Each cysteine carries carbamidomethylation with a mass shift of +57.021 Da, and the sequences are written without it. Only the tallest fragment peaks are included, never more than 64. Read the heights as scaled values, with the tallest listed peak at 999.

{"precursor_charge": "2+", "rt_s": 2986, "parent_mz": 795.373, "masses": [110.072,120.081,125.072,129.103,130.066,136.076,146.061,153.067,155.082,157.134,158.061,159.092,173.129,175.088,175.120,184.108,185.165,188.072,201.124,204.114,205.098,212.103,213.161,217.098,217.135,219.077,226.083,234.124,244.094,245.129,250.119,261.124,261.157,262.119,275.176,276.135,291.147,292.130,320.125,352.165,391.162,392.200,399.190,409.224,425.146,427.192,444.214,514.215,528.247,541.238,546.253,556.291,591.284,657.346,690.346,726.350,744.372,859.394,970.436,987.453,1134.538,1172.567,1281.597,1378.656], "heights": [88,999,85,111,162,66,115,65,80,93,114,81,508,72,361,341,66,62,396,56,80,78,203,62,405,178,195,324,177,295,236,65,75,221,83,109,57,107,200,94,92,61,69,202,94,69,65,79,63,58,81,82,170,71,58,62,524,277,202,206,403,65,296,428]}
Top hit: NPPFFQN(deam)STFSFR 0.99
PTMs: deamidation on N7; Elemental formula: C75H100N18O21; Bonds covered: 10 of 12; From protein: L-dopachrome tautomerase (DCT, P40126); Taxon: Homo sapiens; Stretches of unproven order: N1-P2, S11-F12
Fragment ions: y1 = 175.120 | y3 = 409.224 | y4 = 556.291 | y5 = 657.346 | y6 = 744.372 | y7 = 859.394 | y8 = 987.453 | y9 = 1134.538 | y10 = 1281.597 | y11 = 1378.656 | b2 = 212.103 | y3-NH3 = 392.200 | y6-H2O = 726.350 | y8-NH3 = 970.436 | b3-H2O = 291.147 | b3-NH3 = 292.130 | a2 = 184.108 | PF-CO internal = 217.135 | QN(deam) internal = 244.094 | PF internal = 245.129 | FQ internal = 276.135 | FQN(deam) internal = 391.162 | immonium F = 120.081

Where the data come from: The sample originates from Homo sapiens. Fragmented by HCD.